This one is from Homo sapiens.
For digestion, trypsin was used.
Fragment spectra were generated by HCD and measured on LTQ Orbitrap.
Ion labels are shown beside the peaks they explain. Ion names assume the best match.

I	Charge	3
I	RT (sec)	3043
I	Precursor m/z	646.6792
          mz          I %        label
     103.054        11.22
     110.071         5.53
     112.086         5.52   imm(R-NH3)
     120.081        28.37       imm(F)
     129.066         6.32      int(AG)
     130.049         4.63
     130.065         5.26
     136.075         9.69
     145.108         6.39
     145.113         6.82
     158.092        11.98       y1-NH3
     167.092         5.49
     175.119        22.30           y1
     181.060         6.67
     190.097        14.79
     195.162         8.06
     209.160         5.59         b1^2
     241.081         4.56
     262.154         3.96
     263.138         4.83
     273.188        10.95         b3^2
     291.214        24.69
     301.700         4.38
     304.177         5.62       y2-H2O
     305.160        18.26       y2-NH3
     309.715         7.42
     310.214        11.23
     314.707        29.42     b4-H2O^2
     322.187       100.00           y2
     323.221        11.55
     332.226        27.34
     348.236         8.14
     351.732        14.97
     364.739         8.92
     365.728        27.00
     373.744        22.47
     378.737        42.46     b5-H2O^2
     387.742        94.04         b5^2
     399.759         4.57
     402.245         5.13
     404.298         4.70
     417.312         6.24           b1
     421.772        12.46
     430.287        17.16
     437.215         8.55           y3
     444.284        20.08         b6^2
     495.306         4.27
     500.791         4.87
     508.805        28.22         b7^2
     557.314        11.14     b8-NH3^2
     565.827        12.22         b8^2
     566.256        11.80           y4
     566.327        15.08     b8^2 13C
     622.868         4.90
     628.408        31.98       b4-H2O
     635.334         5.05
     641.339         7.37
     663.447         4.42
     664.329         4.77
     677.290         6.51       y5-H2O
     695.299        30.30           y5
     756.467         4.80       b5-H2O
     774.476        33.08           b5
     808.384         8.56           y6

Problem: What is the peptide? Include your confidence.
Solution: (+144.10)-K(+144.10)AGTQIENIEEDFR, 99%